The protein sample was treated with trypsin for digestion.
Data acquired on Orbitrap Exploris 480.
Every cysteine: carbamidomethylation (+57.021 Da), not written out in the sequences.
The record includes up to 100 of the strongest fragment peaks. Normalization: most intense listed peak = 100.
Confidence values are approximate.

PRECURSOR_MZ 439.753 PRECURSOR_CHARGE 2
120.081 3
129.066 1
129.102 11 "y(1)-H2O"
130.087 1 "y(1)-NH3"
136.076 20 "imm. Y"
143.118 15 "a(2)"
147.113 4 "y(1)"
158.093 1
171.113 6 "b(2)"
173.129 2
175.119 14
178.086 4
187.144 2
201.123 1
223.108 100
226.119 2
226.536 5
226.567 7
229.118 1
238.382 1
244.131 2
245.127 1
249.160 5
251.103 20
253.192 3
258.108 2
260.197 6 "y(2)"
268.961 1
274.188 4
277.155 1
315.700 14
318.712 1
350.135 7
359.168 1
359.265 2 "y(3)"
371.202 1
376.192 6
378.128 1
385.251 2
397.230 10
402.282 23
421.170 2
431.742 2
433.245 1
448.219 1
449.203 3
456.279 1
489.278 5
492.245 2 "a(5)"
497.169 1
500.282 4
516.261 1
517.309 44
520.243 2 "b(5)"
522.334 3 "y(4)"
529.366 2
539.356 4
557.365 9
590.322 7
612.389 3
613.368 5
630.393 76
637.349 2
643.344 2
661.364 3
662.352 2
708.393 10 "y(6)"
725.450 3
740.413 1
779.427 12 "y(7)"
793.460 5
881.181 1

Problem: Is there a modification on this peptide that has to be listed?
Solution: No.

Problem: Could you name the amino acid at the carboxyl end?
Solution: Lysine [K].

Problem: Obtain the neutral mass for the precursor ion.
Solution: That works out to 877.491 Da: (m/z − 1.00728) × 2.

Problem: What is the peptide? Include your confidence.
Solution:
- VAGEYVLK (confidence 0.99)

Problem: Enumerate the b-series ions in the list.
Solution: b2 and b5.

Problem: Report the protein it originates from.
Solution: GLUG domain-containing protein (CBS1_07545, A0ABX5QT97), residues 358 to 365.